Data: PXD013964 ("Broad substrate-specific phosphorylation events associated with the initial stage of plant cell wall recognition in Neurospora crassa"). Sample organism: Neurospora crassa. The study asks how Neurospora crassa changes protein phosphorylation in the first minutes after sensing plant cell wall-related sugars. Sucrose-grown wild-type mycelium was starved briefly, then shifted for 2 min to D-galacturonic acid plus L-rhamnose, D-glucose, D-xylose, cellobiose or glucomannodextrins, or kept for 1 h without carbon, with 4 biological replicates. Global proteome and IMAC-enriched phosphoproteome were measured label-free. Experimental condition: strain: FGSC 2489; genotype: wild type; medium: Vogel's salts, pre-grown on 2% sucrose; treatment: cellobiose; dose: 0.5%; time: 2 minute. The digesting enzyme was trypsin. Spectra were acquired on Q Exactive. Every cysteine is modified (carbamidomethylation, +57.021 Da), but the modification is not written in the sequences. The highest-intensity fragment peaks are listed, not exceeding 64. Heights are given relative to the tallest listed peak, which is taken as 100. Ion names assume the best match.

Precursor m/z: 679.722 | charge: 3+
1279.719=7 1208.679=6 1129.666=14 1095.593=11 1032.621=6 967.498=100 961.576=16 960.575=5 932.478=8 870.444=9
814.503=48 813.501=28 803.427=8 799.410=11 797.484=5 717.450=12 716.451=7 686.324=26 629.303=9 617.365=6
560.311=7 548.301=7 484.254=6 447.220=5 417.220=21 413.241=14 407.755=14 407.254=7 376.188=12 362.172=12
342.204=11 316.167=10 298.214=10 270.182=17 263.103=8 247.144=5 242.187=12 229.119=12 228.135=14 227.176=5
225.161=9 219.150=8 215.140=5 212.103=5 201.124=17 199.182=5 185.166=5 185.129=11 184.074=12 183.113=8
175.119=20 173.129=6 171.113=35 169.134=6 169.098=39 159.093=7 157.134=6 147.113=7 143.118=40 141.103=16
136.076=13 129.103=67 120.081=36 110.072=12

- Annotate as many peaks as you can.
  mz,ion
175.119,y1
417.220,y3
629.303,y5
686.324,y6
799.410,y7
870.444,y8
967.498,y9
484.254,y9²⁺
1095.593,y10
548.301,y10²⁺
1208.679,y11
1279.719,y12
171.113,b2
270.182,b3
143.118,a2
242.187,a3
298.214,internal-IIA
342.204,internal-DII
362.172,internal-VFD
376.188,internal-FDI
413.241,internal-DIIA
120.081,imm(F)

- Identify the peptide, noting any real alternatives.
  GLVFDIIALKPAIGPDNQR (0.99)

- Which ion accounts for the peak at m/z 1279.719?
  That's y12 at m/z 1279.719, in other words the last 12 residues (ALKPAIGPDNQR), charge 1+.

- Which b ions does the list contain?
  b2 and b3.

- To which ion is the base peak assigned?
  The peak at m/z 967.498 is the ion y9, which here means the last 9 residues (PAIGPDNQR), charge 1+.

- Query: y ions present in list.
  y1, y3, y5, y6, y7, y8, y9, y10, y11 and y12.